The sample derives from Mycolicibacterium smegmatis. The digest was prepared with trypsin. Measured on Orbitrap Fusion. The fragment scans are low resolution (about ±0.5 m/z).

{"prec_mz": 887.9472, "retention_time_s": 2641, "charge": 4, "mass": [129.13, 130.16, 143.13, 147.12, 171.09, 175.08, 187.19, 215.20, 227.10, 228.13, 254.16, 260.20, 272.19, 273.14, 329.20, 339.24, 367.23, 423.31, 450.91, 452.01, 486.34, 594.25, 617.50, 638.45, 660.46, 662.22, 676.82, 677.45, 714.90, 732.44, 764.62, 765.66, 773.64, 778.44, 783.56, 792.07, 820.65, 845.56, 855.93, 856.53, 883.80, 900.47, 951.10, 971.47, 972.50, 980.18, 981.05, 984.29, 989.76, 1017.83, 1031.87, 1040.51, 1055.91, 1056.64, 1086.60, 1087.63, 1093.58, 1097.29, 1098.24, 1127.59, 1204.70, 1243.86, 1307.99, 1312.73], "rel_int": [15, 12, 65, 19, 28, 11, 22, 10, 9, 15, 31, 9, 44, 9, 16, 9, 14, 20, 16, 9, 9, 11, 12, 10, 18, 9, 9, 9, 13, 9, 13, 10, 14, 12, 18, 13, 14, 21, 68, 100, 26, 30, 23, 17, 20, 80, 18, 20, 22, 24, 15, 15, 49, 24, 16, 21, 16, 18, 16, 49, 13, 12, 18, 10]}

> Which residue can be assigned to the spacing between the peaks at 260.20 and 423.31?
Subtraction gives 163.11, which matches the residue mass of tyrosine (Y) (163.06).

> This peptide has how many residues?
It has 31 residues.

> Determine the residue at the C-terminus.
K, that is, lysine.

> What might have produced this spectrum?
  GITINISHVEYQTDKRHYAHVDAPGHADYIK, 0.99

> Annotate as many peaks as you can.
y1-H2O (129.13), a2 (143.13), y1 (147.12), b2 (171.09), b3-H2O (254.16), y2 (260.20), b3 (272.19), b4-H2O (367.23), y3 (423.31), y8²⁺ (450.91), y9²⁺ (486.34), y16³⁺ (617.50), y8 (900.47), y24³⁺ (951.10), y9 (971.47), y25³⁺ (980.18), y17²⁺ (989.76), y26³⁺ (1017.83), y27³⁺ (1055.91), y10 (1086.60)

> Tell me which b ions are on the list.
b2 and b3.

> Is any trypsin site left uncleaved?
2, C-terminal to K15 and R16.

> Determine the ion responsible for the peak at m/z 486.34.
m/z 486.34 = y9²⁺; the last 9 residues (APGHADYIK), charge 2+.

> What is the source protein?
Elongation factor Tu (tuf, A0QS98), residues 62 to 92.